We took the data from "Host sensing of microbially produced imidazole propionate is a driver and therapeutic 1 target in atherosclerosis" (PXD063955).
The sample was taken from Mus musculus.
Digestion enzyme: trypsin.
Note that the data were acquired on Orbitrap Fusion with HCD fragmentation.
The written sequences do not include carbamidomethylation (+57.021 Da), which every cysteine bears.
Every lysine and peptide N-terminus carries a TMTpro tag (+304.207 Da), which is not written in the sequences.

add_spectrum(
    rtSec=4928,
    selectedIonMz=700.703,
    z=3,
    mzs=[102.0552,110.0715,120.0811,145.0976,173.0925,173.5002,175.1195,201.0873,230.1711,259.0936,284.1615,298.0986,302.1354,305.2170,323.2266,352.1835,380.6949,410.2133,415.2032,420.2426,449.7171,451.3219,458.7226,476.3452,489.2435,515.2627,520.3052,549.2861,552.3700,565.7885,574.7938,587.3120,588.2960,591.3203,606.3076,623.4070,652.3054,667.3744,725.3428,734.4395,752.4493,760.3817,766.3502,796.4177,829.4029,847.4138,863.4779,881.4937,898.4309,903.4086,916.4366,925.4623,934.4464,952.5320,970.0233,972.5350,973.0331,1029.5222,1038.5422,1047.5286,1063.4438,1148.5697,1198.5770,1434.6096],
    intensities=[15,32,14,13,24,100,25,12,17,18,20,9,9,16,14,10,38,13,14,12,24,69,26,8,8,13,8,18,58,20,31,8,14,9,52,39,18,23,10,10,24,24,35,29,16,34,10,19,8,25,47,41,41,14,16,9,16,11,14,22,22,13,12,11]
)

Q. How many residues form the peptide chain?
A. 15 amino acid residues.

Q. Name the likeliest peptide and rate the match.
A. DEGPGSSITAEEATK (firm)

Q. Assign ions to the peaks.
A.
451.3219,y1
552.3700,y2
623.4070,y3
752.4493,y4
881.4937,y5
952.5320,y6
420.2426,b1
549.2861,b2
606.3076,b3
760.3817,b5
847.4138,b6
934.4464,b7
1047.5286,b8
1148.5697,b9
734.4395,y4-H2O
863.4779,y5-H2O
588.2960,b3-H2O
829.4029,b6-H2O
916.4366,b7-H2O
1029.5222,b8-H2O
302.1354,int. TAE
102.0552,Imm-E
305.2170,intact tag
Likely also present: GASFEELCHNYAQDR (3+), giving y1 175.1195, y4 489.2435, b3 520.3052, y5 652.3054, b4 667.3744, y6 766.3502, b5 796.4177, y7 903.4086, b6 925.4623, b7 1038.5422, y8 1063.4438, b8 1198.5770, y11 1434.6096